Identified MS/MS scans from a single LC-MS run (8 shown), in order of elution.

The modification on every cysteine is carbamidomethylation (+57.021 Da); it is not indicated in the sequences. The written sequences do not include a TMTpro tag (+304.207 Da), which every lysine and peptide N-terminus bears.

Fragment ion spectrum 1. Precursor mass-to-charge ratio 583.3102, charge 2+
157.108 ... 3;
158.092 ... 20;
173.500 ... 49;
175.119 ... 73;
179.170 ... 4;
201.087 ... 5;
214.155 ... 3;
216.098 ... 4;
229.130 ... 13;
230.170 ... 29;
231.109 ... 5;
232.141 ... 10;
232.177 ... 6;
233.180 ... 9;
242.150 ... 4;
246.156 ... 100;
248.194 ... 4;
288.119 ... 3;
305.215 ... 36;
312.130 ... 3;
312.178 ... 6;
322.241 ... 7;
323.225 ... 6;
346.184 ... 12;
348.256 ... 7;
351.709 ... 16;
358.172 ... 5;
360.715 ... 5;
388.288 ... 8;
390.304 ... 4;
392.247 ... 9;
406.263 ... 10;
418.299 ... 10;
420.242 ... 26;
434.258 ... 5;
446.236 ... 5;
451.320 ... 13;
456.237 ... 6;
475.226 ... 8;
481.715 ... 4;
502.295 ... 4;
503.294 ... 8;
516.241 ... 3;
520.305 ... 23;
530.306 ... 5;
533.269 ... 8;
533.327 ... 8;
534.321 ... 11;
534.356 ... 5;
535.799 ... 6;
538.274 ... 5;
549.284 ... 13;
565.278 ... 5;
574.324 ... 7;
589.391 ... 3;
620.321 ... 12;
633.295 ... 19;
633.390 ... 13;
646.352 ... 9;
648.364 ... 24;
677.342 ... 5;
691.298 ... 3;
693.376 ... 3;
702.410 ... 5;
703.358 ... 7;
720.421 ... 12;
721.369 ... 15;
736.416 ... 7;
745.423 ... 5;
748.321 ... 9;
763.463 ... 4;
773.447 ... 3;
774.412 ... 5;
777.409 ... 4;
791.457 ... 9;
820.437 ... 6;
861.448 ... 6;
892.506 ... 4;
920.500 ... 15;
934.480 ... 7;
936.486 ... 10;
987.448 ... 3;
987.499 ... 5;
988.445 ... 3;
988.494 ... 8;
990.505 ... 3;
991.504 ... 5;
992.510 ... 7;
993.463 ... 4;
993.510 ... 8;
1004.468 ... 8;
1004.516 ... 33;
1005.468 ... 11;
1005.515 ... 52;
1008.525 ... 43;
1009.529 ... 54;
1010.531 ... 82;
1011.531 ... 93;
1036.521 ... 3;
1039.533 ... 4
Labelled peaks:
175.119 → y1
232.141 → y2
346.184 → y3
475.226 → y4
691.298 → y6
748.321 → y7
418.299 → b1
820.437 → b5
934.480 → b6
991.504 → b7
157.108 → y1-H2O
158.092 → y1-NH3
390.304 → a1
534.356 → a3
305.215 → cleaved tag
Top hit: LGSEENGR
Confidence: high, 90%

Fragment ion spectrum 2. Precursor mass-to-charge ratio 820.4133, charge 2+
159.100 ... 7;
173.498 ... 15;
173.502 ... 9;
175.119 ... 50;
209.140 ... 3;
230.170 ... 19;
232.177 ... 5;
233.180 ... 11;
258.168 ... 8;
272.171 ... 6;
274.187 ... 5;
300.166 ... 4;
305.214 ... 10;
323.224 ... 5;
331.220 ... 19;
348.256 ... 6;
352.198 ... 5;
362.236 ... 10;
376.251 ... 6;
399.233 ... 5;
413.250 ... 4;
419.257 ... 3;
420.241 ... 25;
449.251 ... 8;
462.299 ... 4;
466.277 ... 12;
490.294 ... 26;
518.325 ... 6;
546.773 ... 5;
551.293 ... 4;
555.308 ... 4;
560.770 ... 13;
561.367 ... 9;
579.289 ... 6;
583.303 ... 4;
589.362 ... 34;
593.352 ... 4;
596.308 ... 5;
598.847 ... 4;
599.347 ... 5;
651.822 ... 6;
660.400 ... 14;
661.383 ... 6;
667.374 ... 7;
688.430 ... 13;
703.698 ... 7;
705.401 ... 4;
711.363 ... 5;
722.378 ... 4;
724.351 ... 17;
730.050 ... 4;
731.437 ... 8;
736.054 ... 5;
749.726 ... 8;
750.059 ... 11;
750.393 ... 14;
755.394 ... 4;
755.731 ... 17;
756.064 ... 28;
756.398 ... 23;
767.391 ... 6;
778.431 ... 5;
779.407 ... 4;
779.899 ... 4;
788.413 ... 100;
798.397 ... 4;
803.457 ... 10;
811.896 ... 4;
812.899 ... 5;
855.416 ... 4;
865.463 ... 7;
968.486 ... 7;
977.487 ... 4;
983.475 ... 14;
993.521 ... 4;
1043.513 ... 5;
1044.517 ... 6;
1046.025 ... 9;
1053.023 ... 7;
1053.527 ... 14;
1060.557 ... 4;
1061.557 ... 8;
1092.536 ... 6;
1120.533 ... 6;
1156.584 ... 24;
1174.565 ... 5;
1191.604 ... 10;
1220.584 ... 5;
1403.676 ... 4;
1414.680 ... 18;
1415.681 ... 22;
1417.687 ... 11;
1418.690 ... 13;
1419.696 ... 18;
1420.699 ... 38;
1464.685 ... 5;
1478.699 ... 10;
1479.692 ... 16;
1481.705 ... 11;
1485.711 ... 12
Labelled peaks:
175.119 → y1
274.187 → y2
1220.584 → y10
420.241 → b1
583.303 → b2
711.363 → b3
798.397 → b4
855.416 → b5
983.475 → b6
1120.533 → b7
560.770 → b7(2+)
593.352 → y5-CH4SO
778.431 → y7-CH4SO
865.463 → y8-CH4SO
993.521 → y9-CH4SO
1156.584 → y10-CH4SO
724.351 → b10-H2O(2+)
555.308 → a2
1092.536 → a7
788.413 → parent-CH4SO(2+)
811.896 → parent-NH3(2+)
305.214 → cleaved tag
Top hit: DYQSGQHVM[Oxidation]VR
Confidence: high, 90%

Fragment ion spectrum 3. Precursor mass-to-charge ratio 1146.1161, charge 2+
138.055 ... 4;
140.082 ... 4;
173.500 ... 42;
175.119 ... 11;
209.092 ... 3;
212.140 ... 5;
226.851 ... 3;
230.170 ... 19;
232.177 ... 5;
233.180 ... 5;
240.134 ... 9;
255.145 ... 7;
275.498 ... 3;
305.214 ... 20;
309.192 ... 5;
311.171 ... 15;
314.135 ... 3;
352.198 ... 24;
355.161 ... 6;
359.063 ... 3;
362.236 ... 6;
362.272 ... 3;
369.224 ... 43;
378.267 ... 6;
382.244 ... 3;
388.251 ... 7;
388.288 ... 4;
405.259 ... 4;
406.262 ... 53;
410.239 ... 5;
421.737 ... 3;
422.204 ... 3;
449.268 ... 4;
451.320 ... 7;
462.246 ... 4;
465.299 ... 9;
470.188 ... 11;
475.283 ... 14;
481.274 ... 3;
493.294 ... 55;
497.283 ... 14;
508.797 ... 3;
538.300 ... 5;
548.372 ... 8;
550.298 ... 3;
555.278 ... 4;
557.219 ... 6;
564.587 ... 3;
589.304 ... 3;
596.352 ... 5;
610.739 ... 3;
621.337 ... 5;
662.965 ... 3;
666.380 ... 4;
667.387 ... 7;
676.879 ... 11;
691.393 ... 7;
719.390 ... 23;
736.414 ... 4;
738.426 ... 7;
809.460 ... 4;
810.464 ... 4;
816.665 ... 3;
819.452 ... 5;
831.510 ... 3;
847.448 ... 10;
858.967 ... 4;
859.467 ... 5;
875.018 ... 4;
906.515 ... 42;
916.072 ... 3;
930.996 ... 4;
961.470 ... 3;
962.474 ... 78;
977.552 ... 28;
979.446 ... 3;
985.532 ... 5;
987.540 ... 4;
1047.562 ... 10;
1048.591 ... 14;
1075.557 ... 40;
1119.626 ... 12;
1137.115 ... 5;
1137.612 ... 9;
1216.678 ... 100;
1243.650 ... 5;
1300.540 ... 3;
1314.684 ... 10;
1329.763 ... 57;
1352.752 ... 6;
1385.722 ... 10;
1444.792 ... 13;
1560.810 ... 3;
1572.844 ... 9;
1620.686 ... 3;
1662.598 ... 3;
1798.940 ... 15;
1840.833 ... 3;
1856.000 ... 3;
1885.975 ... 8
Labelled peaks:
175.119 → y1
369.224 → y3
497.283 → y4
596.352 → y5
667.387 → y6
738.426 → y7
809.460 → y8
906.515 → y9
977.552 → y10
1048.591 → y11
1119.626 → y12
1216.678 → y13
1329.763 → y14
1444.792 → y15
1572.844 → y16
1798.940 → y18
1885.975 → y19
406.262 → b1
493.294 → b2
719.390 → b4
847.448 → b5
962.474 → b6
1075.557 → b7
1243.650 → b9
1314.684 → b10
1385.722 → b11
255.145 → y2-NH3
352.198 → y3-NH3
475.283 → b2-H2O
378.267 → a1
465.299 → a2
691.393 → a4
819.452 → a5
1047.562 → a7
1137.115 → parent-H2O(2+)
1137.612 → parent-NH3(2+)
240.134 → int. PAA
311.171 → int. PAAA
314.135 → int. SPE
355.161 → int. PEQ
410.239 → int. PAAAV
470.188 → int. PEQD
538.300 → int. PAAAVQ
305.214 → cleaved tag
Top hit: TSPEQDLPAAAPAAAVQPPR
Confidence: very high, 99%

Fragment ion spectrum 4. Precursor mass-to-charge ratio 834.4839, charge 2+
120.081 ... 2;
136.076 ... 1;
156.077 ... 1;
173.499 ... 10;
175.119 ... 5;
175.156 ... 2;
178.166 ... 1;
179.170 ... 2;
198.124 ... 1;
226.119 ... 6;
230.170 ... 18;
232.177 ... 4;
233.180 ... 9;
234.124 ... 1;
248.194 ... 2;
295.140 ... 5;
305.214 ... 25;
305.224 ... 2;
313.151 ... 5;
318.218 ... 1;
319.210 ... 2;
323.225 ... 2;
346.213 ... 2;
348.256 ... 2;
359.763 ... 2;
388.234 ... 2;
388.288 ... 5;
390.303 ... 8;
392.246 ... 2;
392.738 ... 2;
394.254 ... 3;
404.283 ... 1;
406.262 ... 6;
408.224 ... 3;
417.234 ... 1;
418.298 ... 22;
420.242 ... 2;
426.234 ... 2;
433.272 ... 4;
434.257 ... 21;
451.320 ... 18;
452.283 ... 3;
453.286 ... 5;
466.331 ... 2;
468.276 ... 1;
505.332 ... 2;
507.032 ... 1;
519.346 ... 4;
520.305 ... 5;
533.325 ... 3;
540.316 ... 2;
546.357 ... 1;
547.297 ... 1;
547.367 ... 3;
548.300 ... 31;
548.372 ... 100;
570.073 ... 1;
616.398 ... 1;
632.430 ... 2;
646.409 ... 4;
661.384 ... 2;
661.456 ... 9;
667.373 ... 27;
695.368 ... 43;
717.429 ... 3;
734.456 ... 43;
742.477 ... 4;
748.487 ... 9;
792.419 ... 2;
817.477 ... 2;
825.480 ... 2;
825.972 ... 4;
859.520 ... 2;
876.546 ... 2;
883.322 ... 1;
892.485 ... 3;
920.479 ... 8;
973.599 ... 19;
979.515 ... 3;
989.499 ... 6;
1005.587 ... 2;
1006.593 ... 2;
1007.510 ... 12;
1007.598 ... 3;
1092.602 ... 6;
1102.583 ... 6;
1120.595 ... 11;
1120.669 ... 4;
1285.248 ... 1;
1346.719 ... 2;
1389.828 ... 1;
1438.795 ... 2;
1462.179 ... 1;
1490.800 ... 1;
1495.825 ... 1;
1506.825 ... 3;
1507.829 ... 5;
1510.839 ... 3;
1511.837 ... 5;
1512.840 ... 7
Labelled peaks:
451.320 → y1
548.372 → y2
661.456 → y3
748.487 → y4
876.546 → y5
973.599 → y6
1120.669 → y7
434.257 → b1
548.300 → b2
695.368 → b3
792.419 → b4
920.479 → b5
1007.510 → b6
1120.595 → b7
859.520 → y5-NH3
989.499 → b6-H2O
1102.583 → b7-H2O
406.262 → a1
520.305 → a2
667.373 → a3
892.485 → a5
979.515 → a6
1092.602 → a7
825.480 → parent-H2O(2+)
825.972 → parent-NH3(2+)
198.124 → int. PQ-CO
226.119 → int. PQ
295.140 → int. PQS-H2O
313.151 → int. PQS
426.234 → int. PQSL
120.081 → imm. F
305.214 → cleaved tag
Top hit: ENFPQSLPK
Confidence: very high, 99%

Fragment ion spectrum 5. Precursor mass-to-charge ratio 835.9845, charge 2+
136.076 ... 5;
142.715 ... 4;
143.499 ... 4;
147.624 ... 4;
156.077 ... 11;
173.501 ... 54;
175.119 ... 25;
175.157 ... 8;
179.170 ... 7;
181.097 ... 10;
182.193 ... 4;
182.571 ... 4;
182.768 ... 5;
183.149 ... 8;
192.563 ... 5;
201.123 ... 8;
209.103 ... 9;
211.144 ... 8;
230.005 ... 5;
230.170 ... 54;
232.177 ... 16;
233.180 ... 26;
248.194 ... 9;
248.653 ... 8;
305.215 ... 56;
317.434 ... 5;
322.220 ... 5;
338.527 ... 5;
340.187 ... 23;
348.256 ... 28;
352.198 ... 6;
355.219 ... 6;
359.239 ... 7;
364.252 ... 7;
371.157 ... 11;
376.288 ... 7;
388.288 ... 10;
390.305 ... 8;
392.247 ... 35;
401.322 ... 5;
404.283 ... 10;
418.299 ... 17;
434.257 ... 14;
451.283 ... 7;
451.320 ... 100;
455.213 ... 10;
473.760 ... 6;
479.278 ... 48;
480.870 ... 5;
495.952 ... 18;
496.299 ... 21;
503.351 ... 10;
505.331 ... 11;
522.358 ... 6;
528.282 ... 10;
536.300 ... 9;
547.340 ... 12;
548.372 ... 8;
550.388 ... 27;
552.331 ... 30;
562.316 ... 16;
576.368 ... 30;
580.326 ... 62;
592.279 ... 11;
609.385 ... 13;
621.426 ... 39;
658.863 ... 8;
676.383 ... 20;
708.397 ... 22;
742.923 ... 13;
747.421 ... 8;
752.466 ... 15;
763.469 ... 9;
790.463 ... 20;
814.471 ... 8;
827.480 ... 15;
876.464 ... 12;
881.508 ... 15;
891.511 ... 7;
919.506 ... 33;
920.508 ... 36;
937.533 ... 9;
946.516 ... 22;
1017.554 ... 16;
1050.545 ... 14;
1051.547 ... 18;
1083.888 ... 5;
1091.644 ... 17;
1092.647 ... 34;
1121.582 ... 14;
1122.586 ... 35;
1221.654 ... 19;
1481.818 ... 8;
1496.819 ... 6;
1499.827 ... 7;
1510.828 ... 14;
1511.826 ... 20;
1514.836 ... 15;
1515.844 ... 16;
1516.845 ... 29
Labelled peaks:
451.320 → y1
550.388 → y2
621.426 → y3
752.466 → y4
881.508 → y5
1091.644 → y7
392.247 → b1
479.278 → b2
580.326 → b3
790.463 → b5
919.506 → b6
1050.545 → b7
1121.582 → b8
562.316 → b3-H2O
364.252 → a1
451.283 → a2
552.331 → a3
891.511 → a6
827.480 → parent-NH3(2+)
340.187 → int. PIE
305.215 → cleaved tag
920.508 → b6 iso1
1051.547 → b7 iso1
Top hit: SSTPIEMAVK
Confidence: very high, 99%

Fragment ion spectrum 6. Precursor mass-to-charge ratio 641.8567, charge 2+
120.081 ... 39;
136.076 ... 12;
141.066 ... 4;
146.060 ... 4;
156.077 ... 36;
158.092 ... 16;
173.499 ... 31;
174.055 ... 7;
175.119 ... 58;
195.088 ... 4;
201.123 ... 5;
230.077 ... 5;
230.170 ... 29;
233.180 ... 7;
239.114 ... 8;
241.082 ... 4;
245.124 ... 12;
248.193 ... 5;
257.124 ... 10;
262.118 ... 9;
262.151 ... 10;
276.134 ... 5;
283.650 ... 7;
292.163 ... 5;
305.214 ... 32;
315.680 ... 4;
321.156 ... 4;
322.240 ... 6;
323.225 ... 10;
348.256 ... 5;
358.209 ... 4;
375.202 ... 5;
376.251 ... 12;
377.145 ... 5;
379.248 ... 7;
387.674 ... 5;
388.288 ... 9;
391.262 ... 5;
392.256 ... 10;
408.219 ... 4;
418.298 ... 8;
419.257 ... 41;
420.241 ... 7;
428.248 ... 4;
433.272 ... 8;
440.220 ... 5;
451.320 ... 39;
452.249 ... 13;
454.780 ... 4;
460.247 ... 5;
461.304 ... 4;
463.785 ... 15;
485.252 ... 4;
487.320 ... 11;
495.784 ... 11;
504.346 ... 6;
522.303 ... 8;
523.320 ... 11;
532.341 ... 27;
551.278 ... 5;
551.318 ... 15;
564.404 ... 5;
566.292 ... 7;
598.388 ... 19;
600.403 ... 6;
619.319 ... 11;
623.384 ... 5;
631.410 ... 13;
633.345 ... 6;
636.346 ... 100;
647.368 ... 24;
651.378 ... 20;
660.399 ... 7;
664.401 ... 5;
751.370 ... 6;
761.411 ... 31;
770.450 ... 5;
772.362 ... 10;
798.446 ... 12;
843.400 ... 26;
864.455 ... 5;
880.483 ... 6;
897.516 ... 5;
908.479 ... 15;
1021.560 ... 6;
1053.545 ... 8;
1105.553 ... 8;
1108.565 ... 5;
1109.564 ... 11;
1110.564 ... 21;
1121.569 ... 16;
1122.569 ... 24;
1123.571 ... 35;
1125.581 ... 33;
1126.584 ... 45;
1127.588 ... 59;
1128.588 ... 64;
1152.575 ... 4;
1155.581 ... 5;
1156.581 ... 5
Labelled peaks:
175.119 → y1
262.151 → y2
522.303 → y4
636.346 → y5
751.370 → y6
864.455 → y7
419.257 → b1
532.341 → b2
647.368 → b3
761.411 → b4
908.479 → b5
1021.560 → b6
158.092 → y1-NH3
245.124 → y2-NH3
358.209 → y3-NH3
619.319 → y5-NH3
391.262 → a1
504.346 → a2
880.483 → a5
633.345 → parent-NH3(2+)
375.202 → int. NFL
377.145 → int. DNF
120.081 → imm. F
305.214 → cleaved tag
Top hit: NIDNFLSR
Confidence: very high, 99%

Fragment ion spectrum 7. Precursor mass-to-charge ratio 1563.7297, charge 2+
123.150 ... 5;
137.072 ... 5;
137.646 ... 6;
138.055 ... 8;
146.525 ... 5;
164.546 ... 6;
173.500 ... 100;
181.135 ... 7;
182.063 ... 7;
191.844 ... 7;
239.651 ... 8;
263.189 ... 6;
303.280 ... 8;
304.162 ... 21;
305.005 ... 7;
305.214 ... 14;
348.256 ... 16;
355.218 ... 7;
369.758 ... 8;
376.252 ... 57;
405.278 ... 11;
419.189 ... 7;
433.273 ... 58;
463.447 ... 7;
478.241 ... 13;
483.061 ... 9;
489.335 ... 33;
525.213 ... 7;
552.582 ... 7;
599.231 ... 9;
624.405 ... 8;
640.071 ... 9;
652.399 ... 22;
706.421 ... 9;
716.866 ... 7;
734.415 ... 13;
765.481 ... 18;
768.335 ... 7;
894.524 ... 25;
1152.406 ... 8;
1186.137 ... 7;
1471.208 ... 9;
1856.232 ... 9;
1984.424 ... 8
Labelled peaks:
304.162 → y2
419.189 → y3
376.252 → b1
489.335 → b2
652.399 → b3
765.481 → b4
894.524 → b5
348.256 → a1
624.405 → a3
305.214 → cleaved tag
Top hit: ALYLEPSDGVSPTQETGEAQSQDDER
Confidence: high, 90%

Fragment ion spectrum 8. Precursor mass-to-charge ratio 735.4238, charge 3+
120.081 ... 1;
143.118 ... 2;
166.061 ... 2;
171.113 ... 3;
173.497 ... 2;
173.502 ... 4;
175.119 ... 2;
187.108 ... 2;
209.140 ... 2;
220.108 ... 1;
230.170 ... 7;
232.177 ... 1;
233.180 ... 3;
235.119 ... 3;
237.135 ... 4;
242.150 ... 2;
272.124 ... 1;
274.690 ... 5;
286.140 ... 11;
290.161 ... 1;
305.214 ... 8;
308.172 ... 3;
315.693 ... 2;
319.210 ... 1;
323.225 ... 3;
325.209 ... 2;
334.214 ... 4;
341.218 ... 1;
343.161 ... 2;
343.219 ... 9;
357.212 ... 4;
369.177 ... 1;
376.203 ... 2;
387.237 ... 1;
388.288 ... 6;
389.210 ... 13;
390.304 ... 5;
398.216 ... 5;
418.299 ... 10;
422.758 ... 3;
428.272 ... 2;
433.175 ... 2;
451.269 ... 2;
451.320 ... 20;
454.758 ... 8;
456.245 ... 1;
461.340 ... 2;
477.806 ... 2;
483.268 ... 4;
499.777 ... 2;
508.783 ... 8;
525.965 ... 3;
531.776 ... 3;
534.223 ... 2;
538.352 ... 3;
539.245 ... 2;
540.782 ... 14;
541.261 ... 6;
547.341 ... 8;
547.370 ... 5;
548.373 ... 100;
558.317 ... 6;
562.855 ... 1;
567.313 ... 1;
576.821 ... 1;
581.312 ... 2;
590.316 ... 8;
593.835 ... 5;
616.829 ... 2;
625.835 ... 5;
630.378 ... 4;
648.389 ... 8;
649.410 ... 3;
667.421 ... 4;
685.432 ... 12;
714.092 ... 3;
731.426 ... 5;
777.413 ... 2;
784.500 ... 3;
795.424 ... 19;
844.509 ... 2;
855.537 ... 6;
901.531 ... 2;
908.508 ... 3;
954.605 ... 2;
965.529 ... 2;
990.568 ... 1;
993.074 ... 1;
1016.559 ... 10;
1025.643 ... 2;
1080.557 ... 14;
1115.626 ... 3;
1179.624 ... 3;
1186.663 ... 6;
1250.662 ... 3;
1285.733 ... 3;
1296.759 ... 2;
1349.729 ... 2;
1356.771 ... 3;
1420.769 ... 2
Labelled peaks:
451.320 → y1
548.373 → y2
274.690 → y2(2+)
685.432 → y3
343.219 → y3(2+)
784.500 → y4
855.537 → y5
428.272 → y5(2+)
954.605 → y6
477.806 → y6(2+)
1025.643 → y7
562.855 → y8(2+)
1296.759 → y10
418.299 → b1
547.341 → b2
648.389 → b3
795.424 → b4
908.508 → b5
965.529 → b6
1080.557 → b7
1179.624 → b8
1250.662 → b9
1349.729 → b10
1420.769 → b11
667.421 → y3-H2O
630.378 → b3-H2O
731.426 → b4-CH4SO
777.413 → b4-H2O
844.509 → b5-CH4SO
901.531 → b6-CH4SO
1016.559 → b7-CH4SO
1115.626 → b8-CH4SO
1186.663 → b9-CH4SO
1285.733 → b10-CH4SO
1356.771 → b11-CH4SO
390.304 → a1
714.092 → parent-CH4SO(3+)
143.118 → int. LG-CO
171.113 → int. LG
209.140 → int. VH-CO
235.119 → int. HP
237.135 → int. VH
242.150 → int. AVA
272.124 → int. GDV
286.140 → int. LGD
308.172 → int. AVH
341.218 → int. VAVA
343.161 → int. GDVA
433.175 → int. M[Oxidation]LGD
305.214 → cleaved tag
Top hit: IETM[Oxidation]LGDVAVAVHPK
Confidence: very high, 99%

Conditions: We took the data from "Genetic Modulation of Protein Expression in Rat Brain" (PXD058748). The sample material stems from Rattus norvegicus. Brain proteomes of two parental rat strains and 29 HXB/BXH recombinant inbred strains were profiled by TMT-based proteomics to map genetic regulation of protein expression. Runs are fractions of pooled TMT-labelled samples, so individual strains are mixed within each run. The sample: material: whole brain. Enzyme used for proteolysis: trypsin. Recorded with HCD fragmentation (instrument: Orbitrap Fusion).